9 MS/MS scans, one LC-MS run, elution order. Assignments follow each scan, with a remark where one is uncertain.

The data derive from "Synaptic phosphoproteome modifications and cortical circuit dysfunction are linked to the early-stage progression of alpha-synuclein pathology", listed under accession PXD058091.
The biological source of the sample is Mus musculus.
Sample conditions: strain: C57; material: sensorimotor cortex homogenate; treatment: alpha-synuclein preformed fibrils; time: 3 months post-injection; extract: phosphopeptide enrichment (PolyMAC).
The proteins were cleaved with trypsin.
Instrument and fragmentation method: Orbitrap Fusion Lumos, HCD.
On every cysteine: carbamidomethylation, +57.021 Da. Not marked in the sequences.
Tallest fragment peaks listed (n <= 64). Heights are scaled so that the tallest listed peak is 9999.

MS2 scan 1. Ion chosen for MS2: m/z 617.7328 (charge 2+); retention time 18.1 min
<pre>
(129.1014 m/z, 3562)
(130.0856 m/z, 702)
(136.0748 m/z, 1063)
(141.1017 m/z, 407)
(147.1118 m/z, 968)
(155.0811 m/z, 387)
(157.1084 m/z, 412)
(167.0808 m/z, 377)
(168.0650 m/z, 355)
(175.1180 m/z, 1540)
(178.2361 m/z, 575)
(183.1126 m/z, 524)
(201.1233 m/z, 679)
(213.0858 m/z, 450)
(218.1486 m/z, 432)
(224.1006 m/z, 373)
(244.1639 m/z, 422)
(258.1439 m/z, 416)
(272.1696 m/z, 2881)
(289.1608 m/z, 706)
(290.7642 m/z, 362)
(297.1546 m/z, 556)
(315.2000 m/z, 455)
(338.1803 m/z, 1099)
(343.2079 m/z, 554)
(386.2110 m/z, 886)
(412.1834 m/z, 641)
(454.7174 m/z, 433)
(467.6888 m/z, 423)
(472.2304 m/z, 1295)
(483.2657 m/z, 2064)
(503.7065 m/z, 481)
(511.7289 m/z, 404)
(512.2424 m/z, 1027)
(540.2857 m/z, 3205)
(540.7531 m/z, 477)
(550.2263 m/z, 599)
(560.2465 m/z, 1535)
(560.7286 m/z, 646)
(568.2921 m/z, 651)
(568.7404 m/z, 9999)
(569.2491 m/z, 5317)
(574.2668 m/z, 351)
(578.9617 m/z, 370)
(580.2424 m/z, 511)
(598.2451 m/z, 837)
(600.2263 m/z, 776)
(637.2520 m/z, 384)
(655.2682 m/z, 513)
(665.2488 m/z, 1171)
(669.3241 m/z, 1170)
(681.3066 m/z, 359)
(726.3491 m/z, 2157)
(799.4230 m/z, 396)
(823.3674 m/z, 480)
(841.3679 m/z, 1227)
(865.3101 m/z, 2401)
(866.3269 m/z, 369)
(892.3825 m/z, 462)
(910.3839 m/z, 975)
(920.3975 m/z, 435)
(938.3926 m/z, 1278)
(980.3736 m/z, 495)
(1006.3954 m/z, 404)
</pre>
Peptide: RDYDDMS(ph)PR
Match probability: 75%
Peaks accounted for:
<pre>
(129.1014 m/z, 3562) = ?
(130.0856 m/z, 702) = ?
(136.0748 m/z, 1063) = imm(Y)
(141.1017 m/z, 407) = ?
(147.1118 m/z, 968) = ?
(155.0811 m/z, 387) = ?
(157.1084 m/z, 412) = y1-H2O
(167.0808 m/z, 377) = ?
(168.0650 m/z, 355) = ?
(175.1180 m/z, 1540) = y1
(178.2361 m/z, 575) = ?
(183.1126 m/z, 524) = ?
(201.1233 m/z, 679) = ?
(213.0858 m/z, 450) = ?
(218.1486 m/z, 432) = ?
(224.1006 m/z, 373) = ?
(244.1639 m/z, 422) = ?
(258.1439 m/z, 416) = ?
(272.1696 m/z, 2881) = y2
(289.1608 m/z, 706) = ?
(290.7642 m/z, 362) = ?
(297.1546 m/z, 556) = ?
(315.2000 m/z, 455) = ?
(338.1803 m/z, 1099) = ?
(343.2079 m/z, 554) = ?
(386.2110 m/z, 886) = ?
(412.1834 m/z, 641) = ?
(454.7174 m/z, 433) = ?
(467.6888 m/z, 423) = ?
(472.2304 m/z, 1295) = y4-H3PO4
(483.2657 m/z, 2064) = ?
(503.7065 m/z, 481) = ?
(511.7289 m/z, 404) = ?
(512.2424 m/z, 1027) = ?
(540.2857 m/z, 3205) = ?
(540.7531 m/z, 477) = ?
(550.2263 m/z, 599) = b4
(560.2465 m/z, 1535) = ?
(560.7286 m/z, 646) = ?
(568.2921 m/z, 651) = ?
(568.7404 m/z, 9999) = prec-H3PO4 2+
(569.2491 m/z, 5317) = ?
(574.2668 m/z, 351) = ?
(578.9617 m/z, 370) = ?
(580.2424 m/z, 511) = ?
(598.2451 m/z, 837) = ?
(600.2263 m/z, 776) = ?
(637.2520 m/z, 384) = ?
(655.2682 m/z, 513) = ?
(665.2488 m/z, 1171) = b5
(669.3241 m/z, 1170) = ?
(681.3066 m/z, 359) = ?
(726.3491 m/z, 2157) = ?
(799.4230 m/z, 396) = ?
(823.3674 m/z, 480) = ?
(841.3679 m/z, 1227) = ?
(865.3101 m/z, 2401) = b7-H3PO4
(866.3269 m/z, 369) = ?
(892.3825 m/z, 462) = ?
(910.3839 m/z, 975) = ?
(920.3975 m/z, 435) = ?
(938.3926 m/z, 1278) = ?
(980.3736 m/z, 495) = y8-H3PO4
(1006.3954 m/z, 404) = ?
</pre>

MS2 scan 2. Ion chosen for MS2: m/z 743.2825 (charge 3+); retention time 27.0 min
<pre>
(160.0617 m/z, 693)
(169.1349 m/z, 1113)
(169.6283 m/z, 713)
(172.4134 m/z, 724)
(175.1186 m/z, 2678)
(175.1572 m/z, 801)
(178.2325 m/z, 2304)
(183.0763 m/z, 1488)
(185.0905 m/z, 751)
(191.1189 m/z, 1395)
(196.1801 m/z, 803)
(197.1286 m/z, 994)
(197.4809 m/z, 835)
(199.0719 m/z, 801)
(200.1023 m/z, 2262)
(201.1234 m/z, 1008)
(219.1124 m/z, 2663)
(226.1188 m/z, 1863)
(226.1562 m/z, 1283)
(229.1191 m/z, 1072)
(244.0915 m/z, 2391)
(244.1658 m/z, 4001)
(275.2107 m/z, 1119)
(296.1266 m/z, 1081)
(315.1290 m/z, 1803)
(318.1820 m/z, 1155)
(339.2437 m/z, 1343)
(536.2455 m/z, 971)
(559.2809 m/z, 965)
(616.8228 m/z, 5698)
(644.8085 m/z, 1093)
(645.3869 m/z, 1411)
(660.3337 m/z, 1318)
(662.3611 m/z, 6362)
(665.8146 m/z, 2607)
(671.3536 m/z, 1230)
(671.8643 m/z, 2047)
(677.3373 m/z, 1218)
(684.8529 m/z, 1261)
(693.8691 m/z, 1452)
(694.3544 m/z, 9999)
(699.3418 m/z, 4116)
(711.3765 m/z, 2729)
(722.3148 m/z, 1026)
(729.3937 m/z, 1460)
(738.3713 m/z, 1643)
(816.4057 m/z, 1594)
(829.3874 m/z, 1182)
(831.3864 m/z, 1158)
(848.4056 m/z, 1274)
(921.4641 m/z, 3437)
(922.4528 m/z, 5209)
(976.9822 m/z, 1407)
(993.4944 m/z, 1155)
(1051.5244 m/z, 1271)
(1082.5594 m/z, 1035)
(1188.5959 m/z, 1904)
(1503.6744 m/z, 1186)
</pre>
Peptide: unidentified

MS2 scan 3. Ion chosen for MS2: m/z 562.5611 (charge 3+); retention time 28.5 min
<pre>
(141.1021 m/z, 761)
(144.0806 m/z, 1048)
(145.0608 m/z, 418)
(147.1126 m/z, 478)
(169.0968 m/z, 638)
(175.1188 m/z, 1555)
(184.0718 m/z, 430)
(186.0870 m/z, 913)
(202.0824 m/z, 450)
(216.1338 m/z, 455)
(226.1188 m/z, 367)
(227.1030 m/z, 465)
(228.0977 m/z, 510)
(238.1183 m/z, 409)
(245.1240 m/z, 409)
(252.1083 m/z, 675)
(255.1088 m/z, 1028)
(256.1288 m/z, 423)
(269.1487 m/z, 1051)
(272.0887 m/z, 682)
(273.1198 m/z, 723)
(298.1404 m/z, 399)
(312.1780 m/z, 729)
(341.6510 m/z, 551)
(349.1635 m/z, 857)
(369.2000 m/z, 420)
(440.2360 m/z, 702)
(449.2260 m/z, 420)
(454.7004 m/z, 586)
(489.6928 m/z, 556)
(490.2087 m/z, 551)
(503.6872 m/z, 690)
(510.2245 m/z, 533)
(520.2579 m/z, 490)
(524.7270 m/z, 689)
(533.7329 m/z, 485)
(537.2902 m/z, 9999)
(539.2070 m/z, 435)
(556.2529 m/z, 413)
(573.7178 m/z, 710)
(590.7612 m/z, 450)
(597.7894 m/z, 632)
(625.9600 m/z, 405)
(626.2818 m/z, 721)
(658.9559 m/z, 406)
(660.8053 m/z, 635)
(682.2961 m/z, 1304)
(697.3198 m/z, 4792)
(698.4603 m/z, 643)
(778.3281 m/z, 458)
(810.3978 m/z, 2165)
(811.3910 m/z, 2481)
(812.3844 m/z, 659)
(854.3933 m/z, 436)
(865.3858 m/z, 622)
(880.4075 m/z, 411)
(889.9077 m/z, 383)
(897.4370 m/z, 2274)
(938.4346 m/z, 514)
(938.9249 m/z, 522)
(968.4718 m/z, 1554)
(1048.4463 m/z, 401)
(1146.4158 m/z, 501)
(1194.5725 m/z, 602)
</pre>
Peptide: GSS(ph)S(ph)TLNKASAMTDR
Match probability: 5%
Next best: GSSS(ph)TLNKAS(ph)AMTDR 5%; GSS(ph)STLNKAS(ph)AMTDR 5%; GSSS(ph)T(ph)LNKASAMTDR 5%
Peaks accounted for, taking the likeliest candidate:
<pre>
(141.1021 m/z, 761) = ?
(144.0806 m/z, 1048) = ?
(145.0608 m/z, 418) = b2
(147.1126 m/z, 478) = ?
(169.0968 m/z, 638) = ?
(175.1188 m/z, 1555) = y1
(184.0718 m/z, 430) = ?
(186.0870 m/z, 913) = ?
(202.0824 m/z, 450) = ?
(216.1338 m/z, 455) = ?
(226.1188 m/z, 367) = ?
(227.1030 m/z, 465) = ?
(228.0977 m/z, 510) = ?
(238.1183 m/z, 409) = ?
(245.1240 m/z, 409) = ?
(252.1083 m/z, 675) = ?
(255.1088 m/z, 1028) = ?
(256.1288 m/z, 423) = ?
(269.1487 m/z, 1051) = ?
(272.0887 m/z, 682) = ?
(273.1198 m/z, 723) = y2-NH3
(298.1404 m/z, 399) = ?
(312.1780 m/z, 729) = ?
(341.6510 m/z, 551) = ?
(349.1635 m/z, 857) = ?
(369.2000 m/z, 420) = ?
(440.2360 m/z, 702) = ?
(449.2260 m/z, 420) = ?
(454.7004 m/z, 586) = b9-H3PO4 2+
(489.6928 m/z, 556) = ?
(490.2087 m/z, 551) = ?
(503.6872 m/z, 690) = b9 2+
(510.2245 m/z, 533) = ?
(520.2579 m/z, 490) = ?
(524.7270 m/z, 689) = ?
(533.7329 m/z, 485) = b11-H3PO4 2+
(537.2902 m/z, 9999) = ?
(539.2070 m/z, 435) = ?
(556.2529 m/z, 413) = ?
(573.7178 m/z, 710) = b11-H2O 2+
(590.7612 m/z, 450) = ?
(597.7894 m/z, 632) = ?
(625.9600 m/z, 405) = ?
(626.2818 m/z, 721) = ?
(658.9559 m/z, 406) = ?
(660.8053 m/z, 635) = ?
(682.2961 m/z, 1304) = ?
(697.3198 m/z, 4792) = ?
(698.4603 m/z, 643) = ?
(778.3281 m/z, 458) = ?
(810.3978 m/z, 2165) = ?
(811.3910 m/z, 2481) = ?
(812.3844 m/z, 659) = ?
(854.3933 m/z, 436) = ?
(865.3858 m/z, 622) = ?
(880.4075 m/z, 411) = ?
(889.9077 m/z, 383) = ?
(897.4370 m/z, 2274) = ?
(938.4346 m/z, 514) = ?
(938.9249 m/z, 522) = ?
(968.4718 m/z, 1554) = ?
(1048.4463 m/z, 401) = ?
(1146.4158 m/z, 501) = b11-H2O
(1194.5725 m/z, 602) = ?
</pre>

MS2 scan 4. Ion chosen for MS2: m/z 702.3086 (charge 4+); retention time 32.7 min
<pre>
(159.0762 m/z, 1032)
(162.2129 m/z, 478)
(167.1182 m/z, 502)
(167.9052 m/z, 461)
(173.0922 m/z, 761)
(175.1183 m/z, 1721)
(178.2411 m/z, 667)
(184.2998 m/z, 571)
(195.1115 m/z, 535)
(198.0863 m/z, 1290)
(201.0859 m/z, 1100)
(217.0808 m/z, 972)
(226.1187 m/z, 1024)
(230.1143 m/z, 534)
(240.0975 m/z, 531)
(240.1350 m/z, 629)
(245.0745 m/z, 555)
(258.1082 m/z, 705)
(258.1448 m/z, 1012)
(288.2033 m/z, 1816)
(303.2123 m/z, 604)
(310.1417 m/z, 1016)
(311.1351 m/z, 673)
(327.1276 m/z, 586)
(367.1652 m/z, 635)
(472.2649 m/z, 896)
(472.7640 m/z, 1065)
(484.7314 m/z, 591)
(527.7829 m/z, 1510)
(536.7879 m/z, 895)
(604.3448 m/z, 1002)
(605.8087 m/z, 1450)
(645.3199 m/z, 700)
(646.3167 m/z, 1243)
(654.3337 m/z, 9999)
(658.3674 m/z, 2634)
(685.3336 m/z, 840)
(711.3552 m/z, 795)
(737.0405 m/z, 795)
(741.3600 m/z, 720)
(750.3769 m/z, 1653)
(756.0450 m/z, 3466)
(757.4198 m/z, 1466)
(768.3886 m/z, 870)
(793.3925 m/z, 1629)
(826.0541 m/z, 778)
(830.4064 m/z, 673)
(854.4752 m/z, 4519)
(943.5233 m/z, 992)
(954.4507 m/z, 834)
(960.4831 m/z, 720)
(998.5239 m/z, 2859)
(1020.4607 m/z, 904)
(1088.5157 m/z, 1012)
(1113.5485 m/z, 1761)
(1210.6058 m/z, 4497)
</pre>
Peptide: not identified

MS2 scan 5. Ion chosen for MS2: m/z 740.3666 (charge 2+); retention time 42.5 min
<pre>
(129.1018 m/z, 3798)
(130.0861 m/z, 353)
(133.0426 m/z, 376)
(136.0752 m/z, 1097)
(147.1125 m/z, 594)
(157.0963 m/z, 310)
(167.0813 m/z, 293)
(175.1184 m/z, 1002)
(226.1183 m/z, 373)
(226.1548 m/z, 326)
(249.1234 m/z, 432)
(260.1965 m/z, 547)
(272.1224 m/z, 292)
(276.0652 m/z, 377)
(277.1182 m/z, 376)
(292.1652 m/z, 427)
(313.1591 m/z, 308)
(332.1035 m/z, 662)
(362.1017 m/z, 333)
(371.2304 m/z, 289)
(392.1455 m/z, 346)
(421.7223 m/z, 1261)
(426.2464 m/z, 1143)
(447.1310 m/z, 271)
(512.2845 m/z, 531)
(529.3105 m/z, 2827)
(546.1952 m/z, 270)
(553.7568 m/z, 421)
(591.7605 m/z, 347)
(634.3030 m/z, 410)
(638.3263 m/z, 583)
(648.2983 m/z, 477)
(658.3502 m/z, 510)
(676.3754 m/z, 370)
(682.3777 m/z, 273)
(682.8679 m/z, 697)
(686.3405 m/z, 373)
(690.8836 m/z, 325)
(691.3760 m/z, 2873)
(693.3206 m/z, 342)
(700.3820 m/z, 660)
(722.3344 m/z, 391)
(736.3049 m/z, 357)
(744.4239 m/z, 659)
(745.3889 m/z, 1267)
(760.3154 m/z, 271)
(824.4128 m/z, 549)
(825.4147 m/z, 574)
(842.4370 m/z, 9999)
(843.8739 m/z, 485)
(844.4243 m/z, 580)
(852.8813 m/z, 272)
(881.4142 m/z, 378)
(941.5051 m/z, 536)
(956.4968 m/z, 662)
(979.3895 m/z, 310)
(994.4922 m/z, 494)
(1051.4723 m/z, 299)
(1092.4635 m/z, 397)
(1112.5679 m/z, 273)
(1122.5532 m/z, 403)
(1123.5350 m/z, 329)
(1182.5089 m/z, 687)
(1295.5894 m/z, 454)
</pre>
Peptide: no reliable match

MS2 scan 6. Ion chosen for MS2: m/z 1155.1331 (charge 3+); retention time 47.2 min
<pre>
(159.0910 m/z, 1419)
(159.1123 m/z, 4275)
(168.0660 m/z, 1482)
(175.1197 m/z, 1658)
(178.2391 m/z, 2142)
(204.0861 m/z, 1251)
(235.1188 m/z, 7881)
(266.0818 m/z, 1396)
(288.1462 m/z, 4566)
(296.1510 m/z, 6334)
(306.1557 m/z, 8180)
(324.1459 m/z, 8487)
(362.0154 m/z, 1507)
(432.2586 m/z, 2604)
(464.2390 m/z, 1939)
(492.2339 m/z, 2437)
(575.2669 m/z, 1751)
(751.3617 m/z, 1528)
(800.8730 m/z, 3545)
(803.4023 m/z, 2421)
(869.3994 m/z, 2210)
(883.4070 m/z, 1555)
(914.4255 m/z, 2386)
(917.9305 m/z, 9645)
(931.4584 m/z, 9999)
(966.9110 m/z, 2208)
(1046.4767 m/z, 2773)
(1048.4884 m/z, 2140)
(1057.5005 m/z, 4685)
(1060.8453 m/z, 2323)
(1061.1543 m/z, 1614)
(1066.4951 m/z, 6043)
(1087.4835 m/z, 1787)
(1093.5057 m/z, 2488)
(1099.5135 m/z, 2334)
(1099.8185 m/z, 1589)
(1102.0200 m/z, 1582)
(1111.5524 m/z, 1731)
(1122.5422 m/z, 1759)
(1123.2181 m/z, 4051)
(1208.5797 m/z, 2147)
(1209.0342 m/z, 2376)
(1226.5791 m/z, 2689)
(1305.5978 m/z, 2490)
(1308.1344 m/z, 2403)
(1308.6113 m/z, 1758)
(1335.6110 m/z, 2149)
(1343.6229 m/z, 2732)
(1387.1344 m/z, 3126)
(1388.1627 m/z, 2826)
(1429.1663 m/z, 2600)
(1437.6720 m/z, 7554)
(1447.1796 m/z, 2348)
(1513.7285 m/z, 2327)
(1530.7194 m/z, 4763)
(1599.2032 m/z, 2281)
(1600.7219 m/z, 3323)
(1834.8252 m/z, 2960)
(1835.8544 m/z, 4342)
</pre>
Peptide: no confident match

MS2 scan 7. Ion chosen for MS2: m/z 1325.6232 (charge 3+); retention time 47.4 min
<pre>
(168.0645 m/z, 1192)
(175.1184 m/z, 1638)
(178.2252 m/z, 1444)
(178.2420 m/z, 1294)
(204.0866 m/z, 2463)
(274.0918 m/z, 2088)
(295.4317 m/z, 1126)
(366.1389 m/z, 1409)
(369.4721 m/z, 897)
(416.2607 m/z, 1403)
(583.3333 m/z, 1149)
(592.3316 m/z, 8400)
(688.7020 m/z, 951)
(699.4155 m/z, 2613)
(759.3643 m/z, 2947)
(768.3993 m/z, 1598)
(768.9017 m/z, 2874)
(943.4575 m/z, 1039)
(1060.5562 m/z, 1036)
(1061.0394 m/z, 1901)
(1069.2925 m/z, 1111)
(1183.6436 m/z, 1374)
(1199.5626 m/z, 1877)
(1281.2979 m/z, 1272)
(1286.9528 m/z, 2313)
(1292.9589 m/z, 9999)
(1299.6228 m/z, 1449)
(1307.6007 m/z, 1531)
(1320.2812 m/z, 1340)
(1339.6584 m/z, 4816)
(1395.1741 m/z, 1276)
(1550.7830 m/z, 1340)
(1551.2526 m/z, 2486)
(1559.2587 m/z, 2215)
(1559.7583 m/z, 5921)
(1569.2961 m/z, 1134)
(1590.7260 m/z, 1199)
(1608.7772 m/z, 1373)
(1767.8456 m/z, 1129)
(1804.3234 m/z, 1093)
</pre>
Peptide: no peptide assigned

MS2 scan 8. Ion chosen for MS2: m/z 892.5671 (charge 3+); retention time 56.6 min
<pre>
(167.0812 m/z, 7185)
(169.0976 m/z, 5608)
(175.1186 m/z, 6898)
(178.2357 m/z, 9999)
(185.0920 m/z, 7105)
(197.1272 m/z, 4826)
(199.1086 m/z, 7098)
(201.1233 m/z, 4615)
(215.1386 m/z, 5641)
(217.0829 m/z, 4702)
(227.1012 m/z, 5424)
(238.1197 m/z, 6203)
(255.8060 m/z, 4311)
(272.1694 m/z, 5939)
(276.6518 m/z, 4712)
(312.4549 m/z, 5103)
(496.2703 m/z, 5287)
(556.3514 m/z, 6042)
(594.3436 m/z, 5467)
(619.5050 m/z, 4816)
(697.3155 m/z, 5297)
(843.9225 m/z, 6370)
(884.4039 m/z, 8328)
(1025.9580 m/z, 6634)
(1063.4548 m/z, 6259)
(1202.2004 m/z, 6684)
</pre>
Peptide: none found

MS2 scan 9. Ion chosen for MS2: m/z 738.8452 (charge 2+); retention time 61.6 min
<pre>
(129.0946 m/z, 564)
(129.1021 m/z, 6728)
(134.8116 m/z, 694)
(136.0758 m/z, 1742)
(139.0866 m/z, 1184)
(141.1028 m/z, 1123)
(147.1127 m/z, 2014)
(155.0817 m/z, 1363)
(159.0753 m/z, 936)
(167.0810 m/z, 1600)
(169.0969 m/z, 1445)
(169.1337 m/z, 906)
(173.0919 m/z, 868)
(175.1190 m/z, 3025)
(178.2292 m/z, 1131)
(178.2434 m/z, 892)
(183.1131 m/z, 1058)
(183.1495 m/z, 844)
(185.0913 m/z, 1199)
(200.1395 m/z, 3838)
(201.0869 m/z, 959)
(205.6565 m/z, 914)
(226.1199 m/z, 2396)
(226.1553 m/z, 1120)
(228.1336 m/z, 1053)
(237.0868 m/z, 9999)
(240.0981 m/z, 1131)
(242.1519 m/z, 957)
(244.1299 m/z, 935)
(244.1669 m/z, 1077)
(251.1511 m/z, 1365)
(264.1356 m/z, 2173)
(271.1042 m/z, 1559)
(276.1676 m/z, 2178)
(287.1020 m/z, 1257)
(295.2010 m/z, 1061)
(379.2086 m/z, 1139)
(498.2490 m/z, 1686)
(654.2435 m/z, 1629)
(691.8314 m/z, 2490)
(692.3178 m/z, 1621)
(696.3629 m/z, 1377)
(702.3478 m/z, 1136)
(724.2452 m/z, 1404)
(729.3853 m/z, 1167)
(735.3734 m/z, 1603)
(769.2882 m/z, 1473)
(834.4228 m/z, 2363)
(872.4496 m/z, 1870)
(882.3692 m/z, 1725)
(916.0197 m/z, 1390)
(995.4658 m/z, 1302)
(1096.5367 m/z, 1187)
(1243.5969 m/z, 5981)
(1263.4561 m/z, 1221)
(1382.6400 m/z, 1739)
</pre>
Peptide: unassigned